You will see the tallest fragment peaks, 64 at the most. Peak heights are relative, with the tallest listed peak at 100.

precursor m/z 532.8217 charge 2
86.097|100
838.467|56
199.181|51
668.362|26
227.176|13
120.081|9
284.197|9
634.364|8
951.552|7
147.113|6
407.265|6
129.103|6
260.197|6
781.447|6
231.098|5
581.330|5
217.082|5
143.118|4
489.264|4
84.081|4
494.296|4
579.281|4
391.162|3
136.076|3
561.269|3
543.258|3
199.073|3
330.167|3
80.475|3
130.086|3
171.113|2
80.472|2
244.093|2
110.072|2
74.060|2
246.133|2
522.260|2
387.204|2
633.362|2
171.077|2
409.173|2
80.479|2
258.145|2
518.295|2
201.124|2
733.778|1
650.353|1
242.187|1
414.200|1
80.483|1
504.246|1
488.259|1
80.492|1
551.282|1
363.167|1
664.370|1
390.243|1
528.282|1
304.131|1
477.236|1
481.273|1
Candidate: LLGISSSFLK (0.99)
PTMs: none
Calculated monoisotopic mass: 1063.6277 Da
Error: +1.0 ppm
Cleavages seen: 9 of 9
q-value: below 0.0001
Precursor neutral mass: 1063.629 Da
Ion assignments:
m/z 84.081: imm(K-NH3)
m/z 86.097: imm(L/I)
m/z 120.081: imm(F)
m/z 129.103: y1-H2O
m/z 130.086: y1-NH3
m/z 143.118: internal LG-CO
m/z 147.113: y1
m/z 171.113: internal LG
m/z 199.181: a2
m/z 201.124: internal IS
m/z 227.176: b2
m/z 242.187: y2-H2O
m/z 258.145: internal GIS
m/z 260.197: y2
m/z 284.197: b3
m/z 390.243: y3-NH3
m/z 407.265: y3
m/z 409.173: internal SSSF
m/z 494.296: y4
m/z 581.330: y5
m/z 650.353: y6-H2O
m/z 668.362: y6
m/z 781.447: y7
m/z 838.467: y8
m/z 951.552: y9

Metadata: Recorded for this sample: organism: Treponema phagedenis; material: cell pellet. Proteins were digested with trypsin. Run on Q Exactive.